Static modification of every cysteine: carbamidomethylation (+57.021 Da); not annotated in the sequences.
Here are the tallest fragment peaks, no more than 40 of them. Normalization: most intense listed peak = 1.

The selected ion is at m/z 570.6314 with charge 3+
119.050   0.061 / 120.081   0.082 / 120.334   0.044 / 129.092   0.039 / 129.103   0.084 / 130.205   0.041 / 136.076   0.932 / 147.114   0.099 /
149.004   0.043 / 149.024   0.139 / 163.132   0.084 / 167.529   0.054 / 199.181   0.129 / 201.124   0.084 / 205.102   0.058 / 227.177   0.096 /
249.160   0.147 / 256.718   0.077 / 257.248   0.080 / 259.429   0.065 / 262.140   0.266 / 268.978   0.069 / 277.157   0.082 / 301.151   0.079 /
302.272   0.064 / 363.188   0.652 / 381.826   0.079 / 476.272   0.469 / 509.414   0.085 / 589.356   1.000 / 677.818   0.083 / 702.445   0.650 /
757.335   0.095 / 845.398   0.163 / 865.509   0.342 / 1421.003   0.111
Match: MTAQLDNAYILLTDK 0.99
Calculated mass: 1708.8706 Da | Precursor error: +1.1 ppm | Matched intensity: 78% | Bond coverage: 7 of 14 | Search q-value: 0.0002 | Species: Helicobacter pylori | Measured neutral mass: 1708.872 Da | Order not shown by the fragments: M1-A8
Annotated peaks: {"y1": 147.114, "y2": 262.140, "y3": 363.188, "y4": 476.272, "y5": 589.356, "y6": 702.445, "y7": 865.509, "b8": 845.398, "y1-H2O": 129.103, "a2": 205.102, "int IL-CO": 199.181, "int IL": 227.177, "int YI-CO": 249.160, "int YI": 277.157, "int TAQ": 301.151, "imm(Y)": 136.076}

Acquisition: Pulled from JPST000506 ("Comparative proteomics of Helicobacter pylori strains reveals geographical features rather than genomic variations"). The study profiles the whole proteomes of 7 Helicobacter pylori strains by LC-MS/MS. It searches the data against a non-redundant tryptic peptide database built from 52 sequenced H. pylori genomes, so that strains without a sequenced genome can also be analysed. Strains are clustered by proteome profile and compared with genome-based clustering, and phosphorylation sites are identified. Sample details: organism: Helicobacter pylori. The digesting enzyme was trypsin.